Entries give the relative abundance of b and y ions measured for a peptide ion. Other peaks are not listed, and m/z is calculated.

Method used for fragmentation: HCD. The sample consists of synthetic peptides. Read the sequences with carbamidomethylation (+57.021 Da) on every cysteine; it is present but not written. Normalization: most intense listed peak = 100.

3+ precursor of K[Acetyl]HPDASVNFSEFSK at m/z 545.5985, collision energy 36
147.113	8	y1+
234.145	21	y2+
260.629	3	b4++
308.172	100	b2+
339.664	3	b6++
381.213	29	y3+
510.256	14	y4+
520.251	12	b4+
591.289	23	b5+
597.288	39	y5+
678.321	45	b6+
744.356	24	y6+
777.389	8	b7+
858.399	27	y7+
891.432	14	b8+

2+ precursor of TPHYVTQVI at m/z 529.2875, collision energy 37
132.102	100	y1+
199.108	8	b2+
231.170	43	y2+
299.653	7	b5++
336.167	48	b3+
350.177	10	b6++
414.206	3	b7++
499.230	55	b4+
598.298	67	b5+
699.346	28	b6+
827.405	37	b7+
926.473	6	b8+

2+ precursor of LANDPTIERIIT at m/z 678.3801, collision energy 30
120.066	4	y1+
185.128	2	b2+
233.150	3	y2+
299.171	22	b3+
414.198	12	b4+
471.785	12	y8++
502.335	4	y4+
505.767	3	b9++
562.309	1	b10++
631.377	8	y5+
744.461	5	y6+
845.509	6	y7+
942.562	100	y8+
1010.527	2	b9+
1057.589	27	y9+
1123.611	3	b10+

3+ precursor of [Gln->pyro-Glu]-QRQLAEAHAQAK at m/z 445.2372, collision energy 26
147.113	28	y1+
218.150	15	y2+
255.145	4	b4++
268.140	11	b2+
277.656	76	y5++
290.664	11	b5++
313.174	100	y6++
346.208	10	y3+
355.185	8	b6++
377.696	11	y7++
390.704	1	b7++
396.199	24	b3+
413.214	13	y8++
417.246	83	y4+
459.233	60	b8++
469.756	5	y9++
494.752	31	b9++
509.283	44	b4+
533.786	3	y10++
554.305	51	y5+
558.781	70	b10++
580.320	45	b5+
594.299	48	b11++
625.342	24	y6+
709.363	69	b6+
754.384	15	y7+
780.400	44	b7+
825.421	4	y8+
917.459	2	b8+
988.496	2	b9+

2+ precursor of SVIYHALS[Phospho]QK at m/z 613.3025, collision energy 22
147.113	15	y1+
187.108	52	b2+
275.171	25	y2+
300.192	60	b3+
442.170	37	y3+
463.255	16	b4+
463.710	25	y7++
520.252	100	y8++
600.314	24	b5+
626.291	26	y5+
671.351	20	b6+
763.350	55	y6+
784.435	37	b7+
926.413	71	y7+
1039.497	32	y8+

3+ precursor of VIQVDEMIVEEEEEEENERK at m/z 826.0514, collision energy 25
213.160	23	b2+
341.218	23	b3+
440.287	4	b4+
555.314	2	b5+
725.302	6	y11++
774.837	16	y12++
804.385	3	y6+
831.379	16	y13++
896.899	16	y14++
961.420	15	y15++
1018.934	59	y16++
1068.468	79	y17++
1132.497	100	y18++
1189.039	3	y19++
1320.555	2	y10+
1449.598	3	y11+
1548.666	2	y12+

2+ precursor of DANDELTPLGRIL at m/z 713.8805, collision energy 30
187.071	8	b2+
245.186	2	y2+
301.114	7	b3+
334.726	1	y6++
401.287	3	y3+
416.141	10	b4+
458.309	12	y4+
545.184	10	b5+
571.393	3	y5+
658.268	4	b6+
668.445	100	y6+
759.316	5	b7+
769.493	47	y7+
882.577	24	y8+
1011.620	8	y9+
1126.647	7	y10+
1182.575	2	b11+
1240.690	1	y11+

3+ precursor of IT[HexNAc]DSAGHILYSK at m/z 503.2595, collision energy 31
147.113	78	y1+
199.108	15	y3++
234.145	63	y2+
397.208	40	y3+
488.267	32	y9++
510.292	37	y4+
545.780	59	y10++
623.376	14	y5+
760.435	15	y6+
817.457	40	y7+
888.494	14	y8+
975.526	36	y9+
1090.553	100	y10+

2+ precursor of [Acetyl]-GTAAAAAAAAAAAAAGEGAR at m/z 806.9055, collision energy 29
175.119	7	y1+
201.087	2	b2+
246.156	3	y2+
272.124	23	b3+
303.178	15	y3+
343.161	53	b4+
414.198	79	b5+
432.220	8	y4+
485.235	94	b6+
489.242	40	y5+
556.273	100	b7+
560.279	36	y6+
627.310	87	b8+
631.316	48	y7+
698.347	72	b9+
702.353	55	y8+
769.384	52	b10+
773.390	68	y9+
840.421	36	b11+
844.427	72	y10+
911.458	20	b12+
915.464	72	y11+
982.495	10	b13+
986.501	65	y12+
1053.532	5	b14+
1057.538	54	y13+
1124.569	1	b15+
1128.576	34	y14+
1199.613	22	y15+
1270.650	10	y16+
1341.687	2	y17+

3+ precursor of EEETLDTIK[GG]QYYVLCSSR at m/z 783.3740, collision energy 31
175.119	9	y1+
259.092	23	b2+
262.151	5	y2+
311.652	4	y5++
349.183	17	y3+
361.187	3	y6++
388.135	10	b3+
489.183	4	b4+
509.214	52	y4+
602.267	4	b5+
622.298	96	y5+
709.348	26	y10++
717.294	4	b6+
721.366	82	y6+
765.890	6	y11++
816.414	5	y12++
818.341	5	b7+
873.928	10	y13++
884.429	100	y7+
930.470	7	y14++
980.993	5	y15++
1047.493	60	y8+
1175.551	40	y9+
1417.689	13	y10+

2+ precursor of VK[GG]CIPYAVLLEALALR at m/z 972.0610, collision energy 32
175.119	2	y1+
342.214	8	b2+
359.240	3	y3+
472.324	2	y4+
502.244	16	b3+
543.361	5	y5+
615.328	12	b4+
672.404	3	y6+
785.488	3	y7+
898.572	7	y8+
997.640	6	y9+
1068.678	6	y10+
1231.741	5	y11+
1328.794	100	y12+
1441.878	10	y13+
1601.908	18	y14+

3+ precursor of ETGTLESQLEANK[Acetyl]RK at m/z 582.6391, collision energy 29
147.113	4	y1+
231.098	4	b2+
303.214	1	y2+
329.703	3	y5++
394.225	2	y6++
450.767	6	y7++
473.319	2	y3+
514.796	5	y8++
558.312	59	y9++
587.362	7	y4+
622.833	100	y10++
658.399	12	y5+
679.375	76	y11++
729.899	12	y12++
758.410	50	y13++
787.442	14	y6+
808.934	7	y14++
900.526	11	y7+
1028.585	3	y8+
1115.617	5	y9+

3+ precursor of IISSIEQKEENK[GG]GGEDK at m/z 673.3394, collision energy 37
147.113	41	y1+
227.175	75	b2+
262.140	59	y2+
448.204	30	y4+
505.225	100	y5+
624.297	24	y10++
747.363	43	y6+
752.847	17	y12++
809.389	18	y13++
861.406	38	y7+
896.421	84	y15++
990.449	56	y8+
1119.491	95	y9+
1247.586	60	y10+
1375.645	18	y11+
1504.687	12	y12+